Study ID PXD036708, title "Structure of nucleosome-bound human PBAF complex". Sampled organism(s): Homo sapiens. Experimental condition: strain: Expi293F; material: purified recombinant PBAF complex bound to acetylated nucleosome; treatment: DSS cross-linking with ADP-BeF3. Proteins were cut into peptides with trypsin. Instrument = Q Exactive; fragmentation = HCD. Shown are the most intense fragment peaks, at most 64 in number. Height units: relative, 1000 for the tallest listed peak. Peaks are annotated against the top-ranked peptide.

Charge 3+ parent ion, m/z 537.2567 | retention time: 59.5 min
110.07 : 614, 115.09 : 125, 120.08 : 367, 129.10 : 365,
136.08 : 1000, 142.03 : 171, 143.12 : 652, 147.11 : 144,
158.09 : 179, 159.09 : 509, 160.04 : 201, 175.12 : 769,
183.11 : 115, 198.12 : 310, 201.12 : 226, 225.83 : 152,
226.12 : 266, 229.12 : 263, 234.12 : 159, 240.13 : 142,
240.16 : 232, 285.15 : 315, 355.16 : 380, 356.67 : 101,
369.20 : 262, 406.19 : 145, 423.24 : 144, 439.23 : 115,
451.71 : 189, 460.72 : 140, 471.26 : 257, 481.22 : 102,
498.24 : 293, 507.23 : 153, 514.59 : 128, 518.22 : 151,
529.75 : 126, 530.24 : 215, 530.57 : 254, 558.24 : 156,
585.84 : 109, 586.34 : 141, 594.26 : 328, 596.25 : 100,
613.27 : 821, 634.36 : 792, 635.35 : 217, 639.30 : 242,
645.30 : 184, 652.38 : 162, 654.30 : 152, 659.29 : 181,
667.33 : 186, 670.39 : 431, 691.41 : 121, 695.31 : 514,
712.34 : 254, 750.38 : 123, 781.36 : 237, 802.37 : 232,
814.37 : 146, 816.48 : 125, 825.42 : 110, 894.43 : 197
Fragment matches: y1 (175.12), y3 (406.19), y4 (507.23), y5 (594.26), y6 (695.31), b2 (285.15), b5 (639.30), b6 (802.37), y1-17 (158.09), y11-18^2 (654.30), a1 (143.12), int(PQE) (355.16), Imm-Y (136.08)
Call: [Carbamidomethyl]-LNPQEYLTSTAC[Carbamidomethyl]R
Match confidence: moderate, 70%
Not ruled out: none
Neutral mass: 1608.748 Da